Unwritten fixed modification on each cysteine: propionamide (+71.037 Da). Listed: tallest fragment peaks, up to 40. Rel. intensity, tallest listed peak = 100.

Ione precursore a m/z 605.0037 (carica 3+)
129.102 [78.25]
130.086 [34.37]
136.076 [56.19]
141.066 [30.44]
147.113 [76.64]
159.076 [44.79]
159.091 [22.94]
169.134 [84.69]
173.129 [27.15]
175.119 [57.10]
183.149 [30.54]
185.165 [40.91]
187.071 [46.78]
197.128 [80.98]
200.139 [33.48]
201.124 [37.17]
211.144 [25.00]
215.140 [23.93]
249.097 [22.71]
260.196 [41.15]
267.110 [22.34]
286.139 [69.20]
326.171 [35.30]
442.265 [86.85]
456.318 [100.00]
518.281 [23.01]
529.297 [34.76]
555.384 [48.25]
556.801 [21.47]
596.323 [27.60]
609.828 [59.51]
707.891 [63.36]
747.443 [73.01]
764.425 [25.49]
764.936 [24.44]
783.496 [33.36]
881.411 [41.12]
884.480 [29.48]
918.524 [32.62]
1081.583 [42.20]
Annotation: {"y4+": 442.265, "y1-H2O+": 129.102, "y1+": 147.113, "b3+": 286.139, "y12++": 707.891, "y10++": 609.828, "immonium Y": 136.076, "b2+": 187.071, "a2+": 159.076, "y9+": 1081.583, "y5+": 529.297, "y1-NH3+": 130.086, "y8+": 918.524, "y13++": 764.425}
Potential peptides:
* ADVIPVHYYLISPPTK (confidence 99%)
Modified residues: none | Theoretical neutral mass: 1811.9822 Da | Error: +3.9 ppm | Explained intensity: 42% | From protein: Tripeptidyl-peptidase 2 (TPP2, A5PK39) | Location: 984-999 | Neutral mass: 1811.989 Da
Likely co-fragmented peptide: IMEHVEAAM[Oxidation]DLVPVLK (3+, m/z 604.32): y2+ 260.196, y4+ 456.318, y5+ 555.384, y7+ 783.496, b8+ 881.411

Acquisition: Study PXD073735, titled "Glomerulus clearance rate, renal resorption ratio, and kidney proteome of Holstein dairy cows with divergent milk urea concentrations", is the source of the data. Organism: Bos taurus. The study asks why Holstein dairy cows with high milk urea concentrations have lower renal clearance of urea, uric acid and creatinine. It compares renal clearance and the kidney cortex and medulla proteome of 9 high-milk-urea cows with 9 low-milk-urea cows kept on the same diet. Kidney cortex and medulla powder was lysed, separated by SDS-PAGE, and each lane cut into 10 slices for in-gel trypsin digestion. Peptides were run on EASY-nLC 1200 C18 nanoLC with a Q Exactive HF Orbitrap; slice data merged per animal. Recorded for this sample: strain: German Holstein; material: kidney cortex and medulla; medium: total mixed ration, 15% crude protein. Digest: trypsin. The measurements were made on Q Exactive HF.